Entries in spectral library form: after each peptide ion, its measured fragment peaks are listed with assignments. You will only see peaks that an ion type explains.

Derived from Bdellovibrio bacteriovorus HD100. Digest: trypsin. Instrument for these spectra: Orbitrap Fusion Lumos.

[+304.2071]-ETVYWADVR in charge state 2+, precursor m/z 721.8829
175.12 14 y1+
257.16 5 y2-NH3+
274.19 100 y2+
305.21 4 intact tag
372.19 3 y3-NH3+
389.21 3 y3+
406.26 4 a1+
434.26 7 b1+
535.30 9 b2+
606.38 4 a3+
634.37 17 b3+
646.33 2 y5+
769.44 2 a4+
797.43 19 b4+
809.39 3 y6+
908.46 4 y7+
955.52 2 a5+
983.51 5 b5+
1009.51 10 y8+
1054.55 4 b6+
1169.58 24 b7+
Match probability: 99%

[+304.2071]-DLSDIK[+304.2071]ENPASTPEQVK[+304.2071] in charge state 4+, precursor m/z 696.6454
227.10 11 int PE
305.21 14 intact tag
355.16 24 int PEQ
420.24 10 b1+
451.32 100 y1+
452.78 23 y5++
550.39 39 y2+
640.89 35 b6++
678.45 23 y3+
705.41 45 b7++
735.38 34 b4+
753.92 8 b8-NH3++
762.43 98 b8++
807.49 11 y4+
846.47 18 b10++
880.99 8 b11-H2O++
881.49 12 b11-NH3++
890.00 11 b11++
904.54 28 y5+
931.51 11 b12-H2O++
Match probability: 99%

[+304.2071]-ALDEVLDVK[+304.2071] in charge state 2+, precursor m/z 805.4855
305.21 24 intact tag
348.25 32 a1+
376.25 100 b1+
451.32 26 y1+
489.33 11 b2+
550.39 32 y2+
604.36 26 b3+
665.41 23 y3+
733.40 20 b4+
778.50 21 y4+
832.47 23 b5+
945.56 17 b6+
1006.60 14 y6+
1060.58 39 b7+
1121.63 9 y7+
1159.65 16 b8+
Match probability: 99%

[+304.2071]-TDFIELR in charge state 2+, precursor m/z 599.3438
175.12 40 y1+
271.18 11 y2-NH3+
288.20 100 y2+
305.21 7 intact tag
376.19 5 int DFI
390.20 5 int FIE
406.26 7 b1+
521.29 45 b2+
590.34 5 prec-H2O++
640.36 5 a3+
668.36 50 b3+
677.40 100 y5+
753.44 9 a4+
775.39 6 y6-NH3+
781.44 34 b4+
882.48 7 a5+
910.48 51 b5+
Match probability: 99%

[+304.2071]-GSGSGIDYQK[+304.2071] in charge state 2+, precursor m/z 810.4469
305.21 31 intact tag
362.24 17 b1+
449.27 16 b2+
451.32 51 y1+
579.38 21 y2+
593.32 12 b4+
650.34 21 b5+
735.43 15 a6+
742.44 79 y3+
745.42 14 b6-H2O+
763.42 20 b6+
801.45 12 prec-H2O++
801.94 11 prec-NH3++
857.47 32 y4+
878.45 100 b7+
1027.57 9 y6+
1041.51 22 b8+
1169.57 31 b9+
1171.62 10 y8+
Match probability: 99%

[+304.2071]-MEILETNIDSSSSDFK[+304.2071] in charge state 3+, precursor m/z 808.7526
216.10 10 int TN
305.21 10 intact tag
436.26 11 b1+
451.32 55 y1+
565.30 36 b2+
598.39 54 y2+
650.39 7 a3+
678.38 100 b3+
713.42 27 y3+
791.46 61 b4+
800.44 42 y4+
887.48 25 y5+
920.50 59 b5+
974.50 9 y6+
1003.54 12 b6-H2O+
1021.56 16 b6+
1061.54 12 y7+
1135.60 13 b7+
1136.60 16 b7+ isotope
1176.56 18 y8+
Match probability: 99%